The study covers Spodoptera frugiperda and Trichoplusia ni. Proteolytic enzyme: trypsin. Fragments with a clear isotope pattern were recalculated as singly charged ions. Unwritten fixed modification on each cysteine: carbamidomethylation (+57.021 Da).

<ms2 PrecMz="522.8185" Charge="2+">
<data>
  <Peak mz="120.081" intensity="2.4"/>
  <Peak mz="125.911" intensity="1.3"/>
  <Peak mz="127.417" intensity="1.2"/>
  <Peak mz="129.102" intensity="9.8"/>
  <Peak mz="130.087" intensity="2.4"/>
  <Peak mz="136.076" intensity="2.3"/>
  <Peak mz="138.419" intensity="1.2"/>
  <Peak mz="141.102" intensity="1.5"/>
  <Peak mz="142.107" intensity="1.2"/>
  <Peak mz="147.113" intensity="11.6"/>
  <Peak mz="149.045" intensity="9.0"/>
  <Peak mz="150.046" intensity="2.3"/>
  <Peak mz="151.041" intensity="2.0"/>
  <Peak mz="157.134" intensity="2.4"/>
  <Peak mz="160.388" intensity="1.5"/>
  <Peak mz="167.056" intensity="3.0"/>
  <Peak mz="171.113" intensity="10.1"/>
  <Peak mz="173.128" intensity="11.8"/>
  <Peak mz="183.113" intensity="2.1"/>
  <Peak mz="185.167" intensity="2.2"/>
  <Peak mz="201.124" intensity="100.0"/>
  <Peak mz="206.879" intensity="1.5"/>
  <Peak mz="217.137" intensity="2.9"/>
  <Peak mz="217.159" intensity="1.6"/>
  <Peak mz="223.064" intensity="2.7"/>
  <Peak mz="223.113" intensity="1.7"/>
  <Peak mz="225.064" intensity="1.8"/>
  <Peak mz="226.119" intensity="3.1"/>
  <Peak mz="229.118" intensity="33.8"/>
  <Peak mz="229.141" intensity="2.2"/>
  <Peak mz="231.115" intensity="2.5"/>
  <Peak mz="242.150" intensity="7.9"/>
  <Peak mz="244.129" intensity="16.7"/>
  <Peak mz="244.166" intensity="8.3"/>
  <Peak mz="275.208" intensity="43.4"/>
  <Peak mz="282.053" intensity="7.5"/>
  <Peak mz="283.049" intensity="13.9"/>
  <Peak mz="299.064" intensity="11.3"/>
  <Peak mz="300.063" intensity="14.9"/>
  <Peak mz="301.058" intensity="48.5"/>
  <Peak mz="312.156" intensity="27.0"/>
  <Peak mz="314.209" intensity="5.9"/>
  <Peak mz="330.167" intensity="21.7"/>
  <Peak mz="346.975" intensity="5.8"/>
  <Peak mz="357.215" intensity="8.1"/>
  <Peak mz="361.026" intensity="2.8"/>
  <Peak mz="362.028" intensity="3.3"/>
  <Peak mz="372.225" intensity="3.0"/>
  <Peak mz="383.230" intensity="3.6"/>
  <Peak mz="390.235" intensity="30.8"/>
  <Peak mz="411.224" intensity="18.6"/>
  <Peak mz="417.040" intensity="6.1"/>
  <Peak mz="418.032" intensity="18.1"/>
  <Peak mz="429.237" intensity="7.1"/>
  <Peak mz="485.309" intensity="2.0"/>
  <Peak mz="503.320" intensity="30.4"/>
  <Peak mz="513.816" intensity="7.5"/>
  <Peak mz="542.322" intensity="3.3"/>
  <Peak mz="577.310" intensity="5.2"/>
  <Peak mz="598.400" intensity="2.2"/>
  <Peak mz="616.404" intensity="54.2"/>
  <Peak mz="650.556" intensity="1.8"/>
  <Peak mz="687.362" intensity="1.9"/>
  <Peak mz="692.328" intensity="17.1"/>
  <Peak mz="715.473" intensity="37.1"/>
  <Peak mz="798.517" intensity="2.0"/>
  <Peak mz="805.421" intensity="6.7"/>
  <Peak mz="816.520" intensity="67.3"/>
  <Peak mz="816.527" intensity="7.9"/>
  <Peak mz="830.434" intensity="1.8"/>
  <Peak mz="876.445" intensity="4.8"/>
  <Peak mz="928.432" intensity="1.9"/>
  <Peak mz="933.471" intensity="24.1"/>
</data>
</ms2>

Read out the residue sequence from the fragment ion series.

The neutral mass calculated from the precursor m/z 522.8185 and charge 2+ is 1043.622 Da.

In the y series, reading runs from the C-terminus and begins at water plus a proton (19.018):
y1 147.113: +128.095 = K
y2 275.208: +128.095 = K
y3 390.235: +115.027 = possibly D
y4 503.320: +113.085 = L/I
y5 616.404: +113.084 = L/I
y6 715.473: +99.069 = V
y7 816.520: +101.047 = T
From the last y ion up to MH+: 228.11 = maybe D + L/I, or E + V, or M + P; order not shown

Beginning at a proton (1.007), read the b ions from the N-terminus:
b2 229.118: +228.111 = maybe D + L/I, or E + V, or M + P; order not shown
b3 330.167: +101.049 = T
b4 429.237: +99.070 = V
b5 542.322: +113.085 = L/I

Partial sequence: <gap 228.111>TVLL<gap 115.027>KK. Each L may be isoleucine.

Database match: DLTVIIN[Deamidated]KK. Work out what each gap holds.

DL weighs 228.111, for the gap of 228.111.
N[Deamidated] weighs 115.027, for the gap of 115.027.
Calculated mass 1043.623 Da; observed 1043.622 Da.

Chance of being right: 99%
Peak annotations: 147.113 y1, 275.208 y2, 390.235 y3, 503.320 y4, 616.404 y5, 715.473 y6, 816.520 y7, 229.118 b2, 330.167 b3, 429.237 b4, 542.322 b5, 129.102 y1-H2O, 130.087 y1-NH3, 372.225 y3-H2O, 485.309 y4-H2O, 798.517 y7-H2O, 312.156 b3-H2O, 411.224 b4-H2O, 201.124 a2, 513.816 p-H2O^2, 244.129 internal N[Deamidated]K, 314.209 internal LTV, 357.215 internal IN[Deamidated]K